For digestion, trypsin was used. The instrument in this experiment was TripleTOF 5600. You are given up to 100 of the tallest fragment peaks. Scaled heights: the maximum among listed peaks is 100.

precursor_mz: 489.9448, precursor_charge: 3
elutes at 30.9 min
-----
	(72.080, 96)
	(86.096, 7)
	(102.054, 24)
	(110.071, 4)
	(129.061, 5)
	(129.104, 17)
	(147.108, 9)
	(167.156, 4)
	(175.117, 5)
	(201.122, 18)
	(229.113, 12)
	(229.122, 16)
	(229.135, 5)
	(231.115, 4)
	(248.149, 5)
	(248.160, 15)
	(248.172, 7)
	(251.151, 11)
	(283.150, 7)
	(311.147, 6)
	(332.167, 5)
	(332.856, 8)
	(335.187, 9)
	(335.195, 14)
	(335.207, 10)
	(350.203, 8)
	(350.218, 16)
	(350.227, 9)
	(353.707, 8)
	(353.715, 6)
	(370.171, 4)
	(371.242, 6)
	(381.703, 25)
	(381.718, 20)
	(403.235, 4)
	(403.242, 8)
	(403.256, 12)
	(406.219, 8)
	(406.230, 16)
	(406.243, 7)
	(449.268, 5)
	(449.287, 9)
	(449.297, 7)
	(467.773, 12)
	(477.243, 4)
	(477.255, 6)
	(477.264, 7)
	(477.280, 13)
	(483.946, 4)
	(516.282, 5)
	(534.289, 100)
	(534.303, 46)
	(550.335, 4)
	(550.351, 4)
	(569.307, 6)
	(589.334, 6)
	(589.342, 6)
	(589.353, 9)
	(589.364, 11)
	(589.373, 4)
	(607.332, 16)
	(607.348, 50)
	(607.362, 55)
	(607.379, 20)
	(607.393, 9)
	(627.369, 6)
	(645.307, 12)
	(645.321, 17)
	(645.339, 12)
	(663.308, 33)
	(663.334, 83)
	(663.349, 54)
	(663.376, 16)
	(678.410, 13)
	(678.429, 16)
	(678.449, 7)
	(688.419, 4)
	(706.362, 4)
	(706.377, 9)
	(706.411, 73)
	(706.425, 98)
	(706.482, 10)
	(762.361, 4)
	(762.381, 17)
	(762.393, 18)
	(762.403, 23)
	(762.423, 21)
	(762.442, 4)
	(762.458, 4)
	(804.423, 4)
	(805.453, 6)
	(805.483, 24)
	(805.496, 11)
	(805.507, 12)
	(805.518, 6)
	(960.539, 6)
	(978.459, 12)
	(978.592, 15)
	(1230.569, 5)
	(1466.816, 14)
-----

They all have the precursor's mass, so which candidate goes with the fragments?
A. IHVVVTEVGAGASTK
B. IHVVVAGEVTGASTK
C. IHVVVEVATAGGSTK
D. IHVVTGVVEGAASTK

The peptide is IHVVTGVVEGAASTK (D).

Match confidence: 99%
Assigned peaks: 248.160: y2, 335.195: y3, 406.230: y4, 477.264: y5, 534.289: y6, 663.334: y7, 332.167: y7(2+), 762.403: y8, 381.703: y8(2+), 251.151: b2, 350.218: b3, 449.287: b4, 550.335: b5, 607.362: b6, 706.425: b7, 353.715: b7(2+), 805.496: b8, 403.256: b8(2+), 467.773: b9(2+), 129.104: y1-18, 516.282: y6-18, 645.321: y7-18, 589.342: b6-18, 688.419: b7-18, 678.429: a7, 483.946: prec-18(3+), 201.122: internal VT, 72.080: immonium V, 86.096: immonium L/I, 102.054: immonium E, 110.071: immonium H